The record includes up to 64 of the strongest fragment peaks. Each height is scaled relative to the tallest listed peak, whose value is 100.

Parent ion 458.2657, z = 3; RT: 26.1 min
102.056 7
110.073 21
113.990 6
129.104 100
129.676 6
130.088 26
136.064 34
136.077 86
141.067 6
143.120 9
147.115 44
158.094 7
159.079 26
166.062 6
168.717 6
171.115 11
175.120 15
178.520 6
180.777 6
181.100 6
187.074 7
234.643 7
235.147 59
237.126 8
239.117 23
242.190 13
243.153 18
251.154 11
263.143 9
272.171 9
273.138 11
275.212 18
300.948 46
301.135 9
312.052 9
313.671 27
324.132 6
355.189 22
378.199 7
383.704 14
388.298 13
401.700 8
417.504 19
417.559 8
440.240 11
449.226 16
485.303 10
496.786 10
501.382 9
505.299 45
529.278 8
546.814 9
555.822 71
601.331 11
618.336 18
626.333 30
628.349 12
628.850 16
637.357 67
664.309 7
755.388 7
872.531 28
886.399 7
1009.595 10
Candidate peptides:
* VYTHNQEILKK [secure]
Calculated monoisotopic mass: 1371.7510 Da
Error: +17.6 ppm
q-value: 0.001
Observed mass: 1371.775 Da
Annotated peaks: 147.115 y1; 275.212 y2; 388.298 y3; 501.382 y4; 872.531 y7; 1009.595 y8; 505.299 y8++; 555.822 y9++; 637.357 y10++; 263.143 b2; 129.104 y1-H2O; 130.088 y1-NH3; 496.786 y8-NH3++; 546.814 y9-H2O++; 628.349 y10-H2O++; 628.850 y10-NH3++; 235.147 a2; 239.117 internal-TH; 242.190 internal-LK; 102.056 E immonium; 110.073 H immonium; 136.077 Y immonium

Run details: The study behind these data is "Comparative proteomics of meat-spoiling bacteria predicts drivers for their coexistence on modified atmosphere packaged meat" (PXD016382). Recorded for this sample: material: bacterial cells; medium: meat simulation medium; time: exponential growth phase. Proteolytic enzyme: trypsin. Fragment spectra were generated by HCD and measured on Q Exactive HF-X.